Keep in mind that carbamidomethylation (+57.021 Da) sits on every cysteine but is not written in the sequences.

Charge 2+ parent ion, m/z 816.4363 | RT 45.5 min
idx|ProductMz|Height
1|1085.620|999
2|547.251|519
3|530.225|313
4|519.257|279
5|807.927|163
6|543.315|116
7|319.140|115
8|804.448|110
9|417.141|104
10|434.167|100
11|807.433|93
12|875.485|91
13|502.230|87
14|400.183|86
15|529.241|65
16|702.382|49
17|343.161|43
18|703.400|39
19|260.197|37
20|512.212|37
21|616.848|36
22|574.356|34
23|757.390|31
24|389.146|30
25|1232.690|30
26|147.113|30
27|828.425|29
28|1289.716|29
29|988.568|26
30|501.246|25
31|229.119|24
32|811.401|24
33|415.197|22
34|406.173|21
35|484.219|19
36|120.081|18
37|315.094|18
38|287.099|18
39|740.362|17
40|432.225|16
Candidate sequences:
1. LDNGFPLATESNILK (confidence 0.99)
Modifications: none
Chemical formula: C73H118N18O24
Calculated monoisotopic mass: 1630.8566 Da
Intensity explained: 90%
Cleavages seen: 11 of 14
Observed mass: 1630.858 Da
Fragment annotation: {"y(1)+": 147.113, "y(2)+": 260.197, "y(5)+": 574.356, "y(6)+": 703.400, "y(7)+": 804.448, "y(8)+": 875.485, "y(9)+": 988.568, "y(10)+": 1085.620, "y(10)++": 543.315, "y(11)+": 1232.690, "y(11)++": 616.848, "y(12)+": 1289.716, "y(13)++": 702.382, "b(2)+": 229.119, "b(3)+": 343.161, "b(4)+": 400.183, "b(5)+": 547.251, "b(7)+": 757.390, "b(8)+": 828.425, "b(5)-H2O+": 529.241, "b(5)-NH3+": 530.225, "b(7)-NH3+": 740.362, "b(8)-NH3+": 811.401, "a(5)+": 519.257, "prec-H2O++": 807.433, "prec-NH3++": 807.927, "internal-DNG": 287.099, "internal-NGF": 319.140, "internal-DNGF": 434.167, "imm(F)": 120.081}

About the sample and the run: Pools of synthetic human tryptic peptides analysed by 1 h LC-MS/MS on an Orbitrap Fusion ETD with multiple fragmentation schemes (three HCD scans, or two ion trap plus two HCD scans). The sample: run type: standard. Precursors were fragmented using HCD. The peptides are synthetic standards.